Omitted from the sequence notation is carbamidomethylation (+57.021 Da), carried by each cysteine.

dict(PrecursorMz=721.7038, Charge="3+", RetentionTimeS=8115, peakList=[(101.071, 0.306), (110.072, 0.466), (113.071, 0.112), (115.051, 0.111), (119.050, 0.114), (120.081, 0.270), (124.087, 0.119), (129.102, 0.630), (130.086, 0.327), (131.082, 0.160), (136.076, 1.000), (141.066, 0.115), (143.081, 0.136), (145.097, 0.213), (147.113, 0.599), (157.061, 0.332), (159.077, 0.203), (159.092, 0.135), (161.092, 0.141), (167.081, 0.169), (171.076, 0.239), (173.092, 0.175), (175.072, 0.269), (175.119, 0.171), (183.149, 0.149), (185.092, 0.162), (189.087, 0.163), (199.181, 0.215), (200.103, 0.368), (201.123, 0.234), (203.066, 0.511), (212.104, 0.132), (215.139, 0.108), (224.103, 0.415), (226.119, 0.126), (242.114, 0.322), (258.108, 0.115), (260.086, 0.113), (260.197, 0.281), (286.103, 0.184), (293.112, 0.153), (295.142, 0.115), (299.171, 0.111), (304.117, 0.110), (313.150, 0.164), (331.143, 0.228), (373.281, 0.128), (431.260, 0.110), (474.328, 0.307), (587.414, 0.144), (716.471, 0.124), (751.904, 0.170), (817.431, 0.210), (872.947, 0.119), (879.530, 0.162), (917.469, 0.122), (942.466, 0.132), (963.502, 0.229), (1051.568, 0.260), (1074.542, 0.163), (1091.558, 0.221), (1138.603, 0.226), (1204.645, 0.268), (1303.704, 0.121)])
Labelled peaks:
  147.113 y1+
  431.260 y4+
  963.502 y8+
  1091.558 y9+
  1204.645 y10+
  1303.704 y11+
  751.904 y13++
  817.431 y14++
  159.077 b2+
  129.102 y1-H2O+
  130.086 y1-NH3+
  1074.542 y9-NH3+
  872.947 y15-NH3++
  141.066 b2-H2O+
  242.114 b3-H2O+
  313.150 b4-H2O+
  131.082 a2+
  299.171 int. AQV
  331.143 int. AQM
  101.071 imm(Q)
  120.081 imm(F)
Rank 1: GTTAAQMAQVLQFNRDQGVK
ID confidence: fairly confident
Modified residues: none
Calculated monoisotopic mass: 2162.0902 Da
Precursor mass error: -0.3 ppm
Organism: Homo sapiens
Observed mass: 2162.090 Da

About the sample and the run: Source organism: Homo sapiens. Recorded for this sample: material: peripheral blood mononuclear cells; treatment: inflammatory stimulation; extract: cytoplasmic protein fraction; method: Q Exactive, shotgun LC-MS/MS. The proteins were cleaved with trypsin. Fragmentation type: HCD.